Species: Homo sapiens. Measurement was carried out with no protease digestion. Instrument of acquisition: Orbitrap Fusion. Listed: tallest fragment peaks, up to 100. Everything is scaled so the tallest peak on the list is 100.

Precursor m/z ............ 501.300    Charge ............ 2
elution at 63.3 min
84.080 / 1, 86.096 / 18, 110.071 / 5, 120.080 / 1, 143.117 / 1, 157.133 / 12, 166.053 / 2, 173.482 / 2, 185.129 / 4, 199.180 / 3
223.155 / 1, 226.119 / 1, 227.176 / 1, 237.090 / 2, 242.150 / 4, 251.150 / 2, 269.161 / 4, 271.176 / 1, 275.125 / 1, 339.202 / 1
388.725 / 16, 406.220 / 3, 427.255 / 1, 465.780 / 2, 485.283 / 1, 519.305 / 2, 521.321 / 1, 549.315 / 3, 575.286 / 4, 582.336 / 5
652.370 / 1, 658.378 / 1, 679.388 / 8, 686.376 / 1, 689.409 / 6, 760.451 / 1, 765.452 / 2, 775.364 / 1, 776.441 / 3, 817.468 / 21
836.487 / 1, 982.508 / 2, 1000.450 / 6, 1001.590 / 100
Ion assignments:
| m/z | ion |
|---|---|
| 269.161 | y2 |
| 406.220 | y3 |
| 519.305 | y4 |
| 689.409 | y6 |
| 760.451 | y7 |
| 817.468 | y8 |
| 465.780 | y9++ |
| 185.129 | b2 |
| 242.150 | b3 |
| 251.150 | y2-H2O |
| 157.133 | a2 |
| 1001.590 | p |
| 86.096 | immonium L/I |
| 110.071 | immonium H |
Likeliest peptide: ALGAGILHHL (very strong, 99%)
Calculated monoisotopic mass: 1000.5818 Da | Matched intensity: 70% | Backbone bonds with an ion: 7 of 9 | Protein: Neutral amino acid transporter A (SLC1A4, P43007) | Position in protein: 468-477 | Organism: Homo sapiens | Neutral mass: 1000.585 Da